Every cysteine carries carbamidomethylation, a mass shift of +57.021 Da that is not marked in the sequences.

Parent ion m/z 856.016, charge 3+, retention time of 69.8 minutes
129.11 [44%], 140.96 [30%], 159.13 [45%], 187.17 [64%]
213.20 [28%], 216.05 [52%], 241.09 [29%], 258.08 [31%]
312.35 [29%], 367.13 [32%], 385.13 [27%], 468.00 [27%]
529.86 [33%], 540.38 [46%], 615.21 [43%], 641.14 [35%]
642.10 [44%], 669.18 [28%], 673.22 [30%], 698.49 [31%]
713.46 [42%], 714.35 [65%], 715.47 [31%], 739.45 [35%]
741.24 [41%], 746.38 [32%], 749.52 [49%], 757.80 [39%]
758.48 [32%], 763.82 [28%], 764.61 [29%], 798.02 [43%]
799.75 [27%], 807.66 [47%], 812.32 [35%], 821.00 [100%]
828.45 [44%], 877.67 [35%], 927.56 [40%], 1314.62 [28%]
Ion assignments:
159.13,a2+
187.17,b2+
540.38,y4+
763.82,y12-H3PO4++
828.45,b8+
877.67,y14-H3PO4++
927.56,y7+
1314.62,y10+
Peptide: GEENGEVINT[Phospho]EEEEEEEHQQK
Probability: 90%
Molecular formula: C99H153N28O50P; Intensity explained: 21%; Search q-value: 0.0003; Source protein: Nuclear polyadenylated RNA-binding protein 3 (NAB3, P38996); Position in protein: 77-97; Precursor neutral mass: 2565.026 Da; Residues whose order the peaks leave open: G1-E2, E3-I8, N9-E11, H18-K21

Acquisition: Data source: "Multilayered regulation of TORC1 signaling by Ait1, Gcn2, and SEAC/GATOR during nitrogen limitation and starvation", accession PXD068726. Derived from Saccharomyces cerevisiae. The peptides result from digestion with trypsin. Run on Orbitrap Fusion Lumos. Fragments were measured at unit resolution, so match them within 0.5 m/z.